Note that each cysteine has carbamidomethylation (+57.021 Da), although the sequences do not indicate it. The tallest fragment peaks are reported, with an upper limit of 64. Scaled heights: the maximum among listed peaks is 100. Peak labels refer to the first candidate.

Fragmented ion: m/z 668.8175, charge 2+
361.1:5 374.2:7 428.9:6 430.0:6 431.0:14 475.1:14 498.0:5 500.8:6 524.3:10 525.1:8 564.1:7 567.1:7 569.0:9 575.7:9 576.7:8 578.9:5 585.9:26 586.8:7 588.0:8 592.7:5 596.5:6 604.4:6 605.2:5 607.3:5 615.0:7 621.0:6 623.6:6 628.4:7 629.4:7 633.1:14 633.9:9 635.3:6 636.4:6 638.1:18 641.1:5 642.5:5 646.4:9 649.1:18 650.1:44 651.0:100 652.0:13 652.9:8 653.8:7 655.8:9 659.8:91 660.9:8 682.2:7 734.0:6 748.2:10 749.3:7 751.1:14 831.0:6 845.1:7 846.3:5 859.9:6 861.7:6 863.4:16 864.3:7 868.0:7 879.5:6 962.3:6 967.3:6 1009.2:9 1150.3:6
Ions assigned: y2 (361.1) | y3 (475.1) | y4 (638.1) | y5 (751.1) | y7 (1009.2) | b5 (585.9) | y4-NH3 (621.0) | b6-NH3 (682.2) | b7-NH3 (845.1) | b5-NH3 or y8 2+ (569.0) | p-H2O 2+ (659.8) | b5 isotope (586.8)
Proposed sequence: QAQEELYNWR
Reliability: very strong
Elemental formula: C59H85N17O19; Theoretical neutral mass: 1335.6208 Da; Intensity explained: 29%; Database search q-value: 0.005; Observed mass: 1335.620 Da

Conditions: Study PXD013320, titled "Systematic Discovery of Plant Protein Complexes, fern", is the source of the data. Taxonomy: Ceratopteris richardii. The sample: run type: fraction series; material: frond extract; extract: native extract, size exclusion chromatography. Enzyme used for proteolysis: trypsin. Mass spectrometer used: Orbitrap Fusion. Low-resolution MS/MS; allow 0.5 m/z on fragment masses.